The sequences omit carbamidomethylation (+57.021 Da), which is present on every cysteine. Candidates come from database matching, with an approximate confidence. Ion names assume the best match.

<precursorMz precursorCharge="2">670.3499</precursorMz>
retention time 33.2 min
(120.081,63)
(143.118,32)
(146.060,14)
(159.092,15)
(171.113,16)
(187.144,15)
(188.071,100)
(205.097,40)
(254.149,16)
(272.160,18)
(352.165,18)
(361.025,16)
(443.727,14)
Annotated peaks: 205.10 (y1), 352.17 (y2), 171.11 (b2), 272.16 (b3), 254.15 (b3-H2O), 143.12 (a2), 120.08 (imm(F)), 159.09 (imm(W))
Matches: {"GITITSAATTAFW": "90%"}
PTMs: none; Formula: C62H94N14O19; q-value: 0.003; Residues whose order the peaks leave open: G1-I2, I4-A11

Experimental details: Proteins were subjected to digestion with trypsin. MS/MS acquired on Q Exactive.